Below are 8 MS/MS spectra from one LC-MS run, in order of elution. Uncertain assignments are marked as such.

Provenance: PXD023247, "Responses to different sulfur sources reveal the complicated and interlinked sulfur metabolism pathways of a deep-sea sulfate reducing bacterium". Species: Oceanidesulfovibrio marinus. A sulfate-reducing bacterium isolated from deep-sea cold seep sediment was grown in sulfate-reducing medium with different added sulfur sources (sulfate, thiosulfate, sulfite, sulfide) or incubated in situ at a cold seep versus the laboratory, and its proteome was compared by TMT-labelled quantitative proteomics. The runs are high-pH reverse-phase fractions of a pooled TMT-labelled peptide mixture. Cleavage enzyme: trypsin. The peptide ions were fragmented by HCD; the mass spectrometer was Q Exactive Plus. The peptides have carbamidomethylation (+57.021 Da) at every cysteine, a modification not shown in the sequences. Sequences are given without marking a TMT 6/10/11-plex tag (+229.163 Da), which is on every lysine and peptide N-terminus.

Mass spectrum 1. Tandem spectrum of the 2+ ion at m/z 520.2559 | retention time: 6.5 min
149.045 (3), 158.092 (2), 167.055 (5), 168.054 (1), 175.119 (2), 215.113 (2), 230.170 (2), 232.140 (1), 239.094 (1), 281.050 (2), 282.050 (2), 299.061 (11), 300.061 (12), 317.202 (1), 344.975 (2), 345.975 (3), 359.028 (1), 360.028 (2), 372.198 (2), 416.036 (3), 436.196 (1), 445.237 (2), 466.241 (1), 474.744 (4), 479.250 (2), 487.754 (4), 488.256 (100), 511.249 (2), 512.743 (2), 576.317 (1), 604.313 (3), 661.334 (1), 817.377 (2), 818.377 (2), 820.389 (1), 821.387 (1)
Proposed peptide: STGEGM[Oxidation]GR - 90%
Peak assignments:
m/z 488.26: precursor-CH4SO^2
m/z 604.31: b4
m/z 230.17: tag ion
m/z 511.25: precursor-H2O^2
m/z 372.20: y4-CH4SO
m/z 158.09: y1-NH3
m/z 215.11: y2-NH3
m/z 175.12: y1
m/z 661.33: b5
m/z 436.20: y4
m/z 232.14: y2
m/z 317.20: b1
m/z 576.32: a4

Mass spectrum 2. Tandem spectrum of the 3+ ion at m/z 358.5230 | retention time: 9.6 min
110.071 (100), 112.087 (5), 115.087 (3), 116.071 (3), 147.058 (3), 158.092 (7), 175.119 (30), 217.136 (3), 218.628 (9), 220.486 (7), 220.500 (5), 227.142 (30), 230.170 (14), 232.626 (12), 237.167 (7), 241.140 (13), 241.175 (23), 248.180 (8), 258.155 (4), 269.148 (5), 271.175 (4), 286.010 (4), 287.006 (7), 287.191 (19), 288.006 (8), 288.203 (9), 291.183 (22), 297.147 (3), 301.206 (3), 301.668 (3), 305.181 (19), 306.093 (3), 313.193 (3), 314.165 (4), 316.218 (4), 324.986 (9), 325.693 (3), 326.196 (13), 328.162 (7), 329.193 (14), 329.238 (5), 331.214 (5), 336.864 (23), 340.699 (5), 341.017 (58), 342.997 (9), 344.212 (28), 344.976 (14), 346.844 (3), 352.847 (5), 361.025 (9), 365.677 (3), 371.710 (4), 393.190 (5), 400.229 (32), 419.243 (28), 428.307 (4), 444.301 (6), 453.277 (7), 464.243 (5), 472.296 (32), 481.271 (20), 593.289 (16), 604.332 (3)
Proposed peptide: SYGSFQR - 70% or none of these - 30%
Peak assignments:
m/z 175.12: y1
m/z 230.17: tag ion
m/z 158.09: y1-NH3
m/z 269.15: y4^2
m/z 352.85: precursor-NH3^3
m/z 112.09: imm(R-NH3)

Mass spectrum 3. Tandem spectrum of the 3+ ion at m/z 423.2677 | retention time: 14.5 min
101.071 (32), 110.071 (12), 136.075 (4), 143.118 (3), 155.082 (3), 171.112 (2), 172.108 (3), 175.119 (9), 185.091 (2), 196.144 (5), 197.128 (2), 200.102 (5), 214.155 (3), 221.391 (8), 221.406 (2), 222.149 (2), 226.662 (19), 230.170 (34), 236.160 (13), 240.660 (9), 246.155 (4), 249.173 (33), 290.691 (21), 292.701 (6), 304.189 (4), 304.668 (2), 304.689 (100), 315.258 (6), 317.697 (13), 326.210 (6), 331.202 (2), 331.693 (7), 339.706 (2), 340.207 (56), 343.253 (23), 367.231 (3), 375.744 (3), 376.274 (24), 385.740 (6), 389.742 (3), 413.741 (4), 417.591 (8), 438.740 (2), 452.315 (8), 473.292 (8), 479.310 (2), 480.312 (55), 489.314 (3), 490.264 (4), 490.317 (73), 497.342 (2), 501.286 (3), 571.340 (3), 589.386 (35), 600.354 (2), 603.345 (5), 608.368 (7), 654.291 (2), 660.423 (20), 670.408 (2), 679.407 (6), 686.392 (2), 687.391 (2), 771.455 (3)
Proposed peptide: LHQAVNK - 99%
Peak assignments:
m/z 304.69: b3^2
m/z 490.32: y2
m/z 340.21: b4^2
m/z 480.31: b2
m/z 589.39: y3
m/z 230.17: tag ion
m/z 101.07: imm(Q)
m/z 376.27: y1
m/z 343.25: b1
m/z 660.42: y4
m/z 110.07: imm(H)
m/z 240.66: b2^2
m/z 473.29: y2-NH3
m/z 452.32: a2
m/z 417.59: precursor-NH3^3
m/z 331.69: b4-NH3^2
m/z 608.37: b3
m/z 315.26: a1
m/z 679.41: b4
m/z 200.10: internal QA
m/z 143.12: internal AV-CO
m/z 389.74: b5^2
m/z 172.11: internal QA-CO
m/z 771.46: y5-NH3
m/z 171.11: internal AV
m/z 331.20: b4-H2O^2

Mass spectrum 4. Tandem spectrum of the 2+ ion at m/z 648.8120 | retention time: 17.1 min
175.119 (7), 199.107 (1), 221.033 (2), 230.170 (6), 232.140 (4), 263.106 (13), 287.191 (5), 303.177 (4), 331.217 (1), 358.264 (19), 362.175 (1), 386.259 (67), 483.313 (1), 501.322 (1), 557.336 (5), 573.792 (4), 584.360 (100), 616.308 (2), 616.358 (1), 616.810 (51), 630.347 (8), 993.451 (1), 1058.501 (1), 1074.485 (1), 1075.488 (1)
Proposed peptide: EM[Oxidation]ENLMER - 50% or EMENLM[Oxidation]ER - 35%
The peaks do not settle the modification site.
Peak assignments, assuming the first:
m/z 616.81: precursor-CH4SO^2
m/z 175.12: y1
m/z 230.17: tag ion
m/z 331.22: a1
m/z 993.45: b6
m/z 1058.50: b7-CH4SO

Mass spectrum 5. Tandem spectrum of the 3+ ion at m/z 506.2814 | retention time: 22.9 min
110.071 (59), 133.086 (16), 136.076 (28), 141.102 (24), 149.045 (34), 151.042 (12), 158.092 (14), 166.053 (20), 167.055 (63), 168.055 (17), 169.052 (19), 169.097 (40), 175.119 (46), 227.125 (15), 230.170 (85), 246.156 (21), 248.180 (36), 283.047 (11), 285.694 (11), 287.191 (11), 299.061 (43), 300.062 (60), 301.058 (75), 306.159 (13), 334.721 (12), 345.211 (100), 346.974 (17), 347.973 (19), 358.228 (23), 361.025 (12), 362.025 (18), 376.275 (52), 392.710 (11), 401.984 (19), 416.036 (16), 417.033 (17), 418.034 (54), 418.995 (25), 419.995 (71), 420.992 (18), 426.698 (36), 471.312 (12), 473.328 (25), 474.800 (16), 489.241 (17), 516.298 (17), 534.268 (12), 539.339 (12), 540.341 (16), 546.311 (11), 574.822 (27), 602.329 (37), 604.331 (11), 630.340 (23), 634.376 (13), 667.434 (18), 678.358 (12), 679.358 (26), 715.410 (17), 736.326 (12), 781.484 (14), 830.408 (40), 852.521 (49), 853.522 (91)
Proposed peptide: QSANATLLNEAR - 90%
Peak assignments:
m/z 230.17: tag ion
m/z 175.12: y1
m/z 602.33: y5
m/z 630.34: b4
m/z 358.23: b1
m/z 246.16: y2
m/z 516.30: b3
m/z 715.41: y6
m/z 489.24: y4
m/z 158.09: y1-NH3

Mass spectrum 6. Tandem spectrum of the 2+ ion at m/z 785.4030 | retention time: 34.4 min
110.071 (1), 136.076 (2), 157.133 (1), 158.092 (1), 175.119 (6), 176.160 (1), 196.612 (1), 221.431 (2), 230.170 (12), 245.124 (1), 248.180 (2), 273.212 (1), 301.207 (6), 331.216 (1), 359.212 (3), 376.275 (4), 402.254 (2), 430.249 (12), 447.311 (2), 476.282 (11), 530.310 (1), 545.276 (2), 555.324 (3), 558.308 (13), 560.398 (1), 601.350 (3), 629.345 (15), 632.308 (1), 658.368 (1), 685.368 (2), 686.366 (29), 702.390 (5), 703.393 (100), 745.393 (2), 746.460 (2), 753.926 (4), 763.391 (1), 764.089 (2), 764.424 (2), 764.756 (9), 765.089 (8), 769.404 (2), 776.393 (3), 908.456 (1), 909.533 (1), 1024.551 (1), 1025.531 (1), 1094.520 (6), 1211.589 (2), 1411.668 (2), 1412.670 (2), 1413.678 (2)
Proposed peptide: EGESLYADLTSR - 90%
Peak assignments:
m/z 230.17: tag ion
m/z 476.28: y4
m/z 1094.52: b8
m/z 175.12: y1
m/z 359.21: b1
m/z 776.39: precursor-H2O^2
m/z 545.28: b3
m/z 136.08: imm(Y)
m/z 1211.59: y11
m/z 745.39: b5
m/z 331.22: a1
m/z 1025.53: y9
m/z 632.31: b4
m/z 245.12: y2-NH3
m/z 158.09: y1-NH3
m/z 908.46: b6

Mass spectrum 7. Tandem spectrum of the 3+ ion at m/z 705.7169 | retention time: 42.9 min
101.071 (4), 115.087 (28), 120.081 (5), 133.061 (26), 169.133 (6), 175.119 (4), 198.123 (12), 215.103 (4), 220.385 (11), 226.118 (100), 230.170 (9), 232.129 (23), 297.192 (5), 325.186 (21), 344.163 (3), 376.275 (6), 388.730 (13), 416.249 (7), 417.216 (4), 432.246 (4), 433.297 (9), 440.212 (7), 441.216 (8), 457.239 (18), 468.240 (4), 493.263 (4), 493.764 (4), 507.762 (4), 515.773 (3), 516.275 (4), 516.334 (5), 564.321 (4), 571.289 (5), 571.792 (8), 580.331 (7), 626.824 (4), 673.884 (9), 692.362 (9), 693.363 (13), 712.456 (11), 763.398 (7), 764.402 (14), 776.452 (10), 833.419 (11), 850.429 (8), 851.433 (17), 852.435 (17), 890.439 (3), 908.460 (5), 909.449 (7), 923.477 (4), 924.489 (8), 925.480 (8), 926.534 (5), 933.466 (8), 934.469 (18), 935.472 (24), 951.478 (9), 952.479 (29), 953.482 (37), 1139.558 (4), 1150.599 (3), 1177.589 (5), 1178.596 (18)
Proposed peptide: IVM[Oxidation]SSFDNLSPVM[Oxidation]GK - 90%
Peak assignments:
m/z 388.73: y5^2
m/z 712.46: y5-CH4SO
m/z 776.45: y5
m/z 433.30: y2
m/z 230.17: tag ion
m/z 580.33: y3
m/z 376.28: y1
m/z 120.08: imm(F)
m/z 516.33: y3-CH4SO
m/z 432.25: y6^2
m/z 1139.56: b8

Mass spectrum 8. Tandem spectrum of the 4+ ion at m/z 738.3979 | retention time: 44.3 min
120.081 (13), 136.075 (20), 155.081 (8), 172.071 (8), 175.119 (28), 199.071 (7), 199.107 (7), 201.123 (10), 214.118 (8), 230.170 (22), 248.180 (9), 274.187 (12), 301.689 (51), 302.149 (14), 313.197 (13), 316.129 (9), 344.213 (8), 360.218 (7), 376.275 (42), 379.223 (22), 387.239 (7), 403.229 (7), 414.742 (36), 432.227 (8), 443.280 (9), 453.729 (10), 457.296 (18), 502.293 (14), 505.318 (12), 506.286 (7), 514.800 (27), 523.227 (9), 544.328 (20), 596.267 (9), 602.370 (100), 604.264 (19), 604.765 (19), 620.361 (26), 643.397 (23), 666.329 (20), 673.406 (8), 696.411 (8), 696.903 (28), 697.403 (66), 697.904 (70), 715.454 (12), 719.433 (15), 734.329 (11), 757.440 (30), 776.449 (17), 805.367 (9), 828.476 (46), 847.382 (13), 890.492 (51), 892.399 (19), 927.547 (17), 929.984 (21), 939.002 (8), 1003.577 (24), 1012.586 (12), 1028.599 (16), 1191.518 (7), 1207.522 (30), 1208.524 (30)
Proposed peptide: NVTVNAVTPGFIESDM[Oxidation]TDVLPEK - 90%
Peak assignments:
m/z 602.37: y3
m/z 301.69: y3^2
m/z 828.48: b6
m/z 376.28: y1
m/z 757.44: b5
m/z 643.40: b4
m/z 230.17: tag ion
m/z 544.33: b3
m/z 927.55: b7
m/z 1028.60: b8
m/z 302.15: internal PGF
m/z 120.08: imm(F)
m/z 715.45: y4
m/z 1012.59: y7-H2O
m/z 505.32: y2
m/z 443.28: b2
m/z 344.21: b1